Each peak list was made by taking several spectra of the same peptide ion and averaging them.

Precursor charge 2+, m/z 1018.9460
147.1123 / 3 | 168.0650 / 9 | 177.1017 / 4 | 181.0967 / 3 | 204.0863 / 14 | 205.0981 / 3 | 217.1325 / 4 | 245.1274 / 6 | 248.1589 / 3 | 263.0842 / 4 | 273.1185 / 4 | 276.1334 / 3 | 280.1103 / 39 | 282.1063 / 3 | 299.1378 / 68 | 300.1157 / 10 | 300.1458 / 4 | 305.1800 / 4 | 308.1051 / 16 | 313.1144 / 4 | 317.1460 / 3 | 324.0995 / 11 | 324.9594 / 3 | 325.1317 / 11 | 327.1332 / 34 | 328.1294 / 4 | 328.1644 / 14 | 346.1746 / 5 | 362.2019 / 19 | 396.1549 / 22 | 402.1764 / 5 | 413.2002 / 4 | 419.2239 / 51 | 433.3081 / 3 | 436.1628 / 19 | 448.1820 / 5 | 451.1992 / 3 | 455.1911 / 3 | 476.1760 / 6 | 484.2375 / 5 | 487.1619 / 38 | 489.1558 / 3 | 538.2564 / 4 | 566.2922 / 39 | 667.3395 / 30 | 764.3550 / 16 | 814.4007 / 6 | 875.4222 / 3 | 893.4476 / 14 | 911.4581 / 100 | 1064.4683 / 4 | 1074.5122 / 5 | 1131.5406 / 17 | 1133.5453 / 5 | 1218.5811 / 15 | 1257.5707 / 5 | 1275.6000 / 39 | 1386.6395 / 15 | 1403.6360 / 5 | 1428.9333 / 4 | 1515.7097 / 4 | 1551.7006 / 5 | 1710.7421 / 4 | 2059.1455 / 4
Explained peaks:
ion	m/z
y1	147.1123
y2	248.1589
y3	305.1800
y4	362.2019
y5	419.2239
y6	566.2922
y7	667.3395
y8	814.4007
y9	911.4581
y10	1074.5122
y11	1131.5406
y12	1218.5811
y13	1275.6000
y14	1403.6360
y16	1710.7421
b2	327.1332
b3	487.1619
y9-H2O	893.4476
y13-H2O	1257.5707
y14-NH3	1386.6395
a2	299.1378
int(FG-CO)	177.1017
int(FG)	205.0981
int(PF-CO)	217.1325
int(PF)	245.1274
int(QGS)	273.1185
int(FQ)	276.1334
int(C(cam)F-CO)	280.1103
int(C(cam)F)	308.1051
int(YC(cam))	324.0995
int(PFT-H2O)	328.1644
int(PFT)	346.1746
int(C(cam)FQ)	436.1628
a2 isotope	300.1458
ID: YYC(cam)FQGSGYPFTFGGGTK (prob. 99%)
Modified residues: carbamidomethylation on C3
Chemical formula: C96H125N21O27S
Theoretical neutral mass: 2035.8774 Da
Matched intensity: 79%
Cleavages seen: 16 of 17
Residues whose order the peaks leave open: none

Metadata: Precursors were fragmented using HCD.